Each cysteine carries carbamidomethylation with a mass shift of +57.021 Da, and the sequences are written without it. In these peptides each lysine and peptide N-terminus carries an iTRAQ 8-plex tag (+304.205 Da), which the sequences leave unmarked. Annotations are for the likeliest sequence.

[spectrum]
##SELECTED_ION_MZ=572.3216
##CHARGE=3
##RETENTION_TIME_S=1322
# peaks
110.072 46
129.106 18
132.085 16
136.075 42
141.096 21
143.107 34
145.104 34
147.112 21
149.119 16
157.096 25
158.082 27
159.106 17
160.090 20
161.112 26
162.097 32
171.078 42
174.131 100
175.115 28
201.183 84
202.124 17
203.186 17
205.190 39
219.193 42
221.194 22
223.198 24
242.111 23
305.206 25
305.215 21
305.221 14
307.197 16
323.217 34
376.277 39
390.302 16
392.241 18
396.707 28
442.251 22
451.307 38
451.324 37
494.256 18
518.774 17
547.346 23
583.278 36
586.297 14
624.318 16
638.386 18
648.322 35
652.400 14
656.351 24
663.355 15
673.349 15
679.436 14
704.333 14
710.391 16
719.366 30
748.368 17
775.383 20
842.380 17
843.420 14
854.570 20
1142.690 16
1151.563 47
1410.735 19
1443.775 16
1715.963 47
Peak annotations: y1 +K at 451.324; y3 +DI at 679.436; b1 +S at 392.241; b4 2+ +RED at 396.707; b6 2+ +MI at 518.774; b7 +D at 1151.563; b4-NH3 at 775.383; b8-NH3 2+ at 624.318; whole tag at 305.215
Top hit: SREDMIDIK
Posterior probability: 0.90
Elemental formula: C59[13C]14H127N19[15N]2O23S; Share of listed intensity explained: 13%; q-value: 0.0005; Protein: RAB6A, member RAS oncogene family (RAB6A, A0ABI7YVD7); Organism: Felis catus; Measured neutral mass: 1713.943 Da; Order not fixed by the main ion series: R2-D4, M5-I6

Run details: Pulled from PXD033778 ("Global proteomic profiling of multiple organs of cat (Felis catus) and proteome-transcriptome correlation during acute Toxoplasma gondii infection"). Taxon: Felis catus. Experimental condition: time: 7 days post-infection. Digest: trypsin. Spectra from TripleTOF 5600.